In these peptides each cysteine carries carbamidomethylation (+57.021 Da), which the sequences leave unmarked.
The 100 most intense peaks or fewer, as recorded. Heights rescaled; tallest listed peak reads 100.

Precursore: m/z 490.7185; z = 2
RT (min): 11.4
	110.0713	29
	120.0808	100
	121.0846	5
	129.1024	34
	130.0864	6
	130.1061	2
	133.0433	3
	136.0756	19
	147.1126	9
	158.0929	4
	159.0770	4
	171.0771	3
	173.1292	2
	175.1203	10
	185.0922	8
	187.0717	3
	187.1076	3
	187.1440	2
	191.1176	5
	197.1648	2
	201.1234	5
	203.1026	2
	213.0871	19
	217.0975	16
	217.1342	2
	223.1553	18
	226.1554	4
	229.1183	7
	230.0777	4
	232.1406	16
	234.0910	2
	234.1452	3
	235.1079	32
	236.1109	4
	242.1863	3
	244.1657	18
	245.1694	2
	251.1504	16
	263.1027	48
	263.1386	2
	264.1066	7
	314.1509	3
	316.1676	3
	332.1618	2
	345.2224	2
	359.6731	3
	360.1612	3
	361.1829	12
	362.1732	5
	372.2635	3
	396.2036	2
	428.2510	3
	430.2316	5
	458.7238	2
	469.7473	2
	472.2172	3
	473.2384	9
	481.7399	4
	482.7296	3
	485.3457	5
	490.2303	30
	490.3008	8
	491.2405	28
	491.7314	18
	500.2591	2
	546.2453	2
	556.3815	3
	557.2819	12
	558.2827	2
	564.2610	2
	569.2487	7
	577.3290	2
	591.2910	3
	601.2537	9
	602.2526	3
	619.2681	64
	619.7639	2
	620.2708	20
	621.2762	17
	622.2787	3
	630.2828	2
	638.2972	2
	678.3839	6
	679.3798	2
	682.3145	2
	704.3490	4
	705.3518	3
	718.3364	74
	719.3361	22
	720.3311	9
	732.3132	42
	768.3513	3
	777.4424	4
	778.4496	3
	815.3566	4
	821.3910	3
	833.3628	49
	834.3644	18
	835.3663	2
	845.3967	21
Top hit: FDVEEEGR (almost certain, 99%)
Modifications: none; Formula: C41H61N11O17; Monoisotopic mass: 979.4247 Da; Precursor mass error: -2.3 ppm; Matched intensity: 50%; Backbone bonds with an ion: 6 of 7; Precursor neutral mass: 979.422 Da; Order not fixed by the main ion series: none
Peak assignments: 120.0808: immonium F, 121.0846: immonium F isotope, 158.0929: y1-NH3, 159.0770: internal EG-CO, 175.1203: y1, 187.0717: internal EG, 201.1234: internal VE-CO, 229.1183: internal VE, 232.1406: y2, 235.1079: a2, 236.1109: a2 isotope, 263.1027: b2, 264.1066: b2 isotope, 359.6731: y6++, 361.1829: y3, 362.1732: b3, 472.2172: y4-H2O, 601.2537: y5-H2O, 602.2526: y5-H2O isotope, 619.2681: y5, 620.2708: y5 isotope, 718.3364: y6, 719.3361: y6 isotope, 815.3566: y7-H2O, 833.3628: y7, 834.3644: y7 isotope, 835.3663: y7 2nd isotope

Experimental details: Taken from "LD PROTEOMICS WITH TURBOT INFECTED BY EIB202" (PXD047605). The sample is from Scophthalmus maximus. The sample: material: liver lipid droplets; time: 48 hours post-injection; treatment: PBS injection (control). The proteins underwent trypsin digestion. MS/MS on Q Exactive HF, fragmentation by HCD.